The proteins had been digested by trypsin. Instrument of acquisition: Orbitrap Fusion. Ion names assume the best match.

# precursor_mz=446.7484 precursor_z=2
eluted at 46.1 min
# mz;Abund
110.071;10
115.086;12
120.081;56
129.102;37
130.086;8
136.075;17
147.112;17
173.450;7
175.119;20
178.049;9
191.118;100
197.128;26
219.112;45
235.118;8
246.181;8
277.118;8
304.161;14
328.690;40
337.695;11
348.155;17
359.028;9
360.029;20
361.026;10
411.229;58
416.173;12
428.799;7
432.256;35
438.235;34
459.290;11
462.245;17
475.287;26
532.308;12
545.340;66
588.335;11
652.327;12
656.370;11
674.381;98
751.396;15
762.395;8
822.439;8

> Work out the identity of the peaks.
175.12 = y1, 304.16 = y2, 432.26 = y3, 545.34 = y4, 674.38 = y5, 337.70 = y5^2, 411.23 = y6^2, 219.11 = b2, 348.16 = b3, 656.37 = y5-H2O, 328.69 = y5-H2O^2, 191.12 = a2, 438.24 = p-NH3^2, 277.12 = FE internal, 120.08 = imm. F

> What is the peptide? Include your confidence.
AFELKER, probability 0.99

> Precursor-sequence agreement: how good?
Theory gives m/z 446.7480; the error is then +0.9 ppm.

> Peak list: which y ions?
y1, y2, y3, y4, y5 and y6.

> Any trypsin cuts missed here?
The sequence shows 1: after K5.

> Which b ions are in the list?
b2 and b3.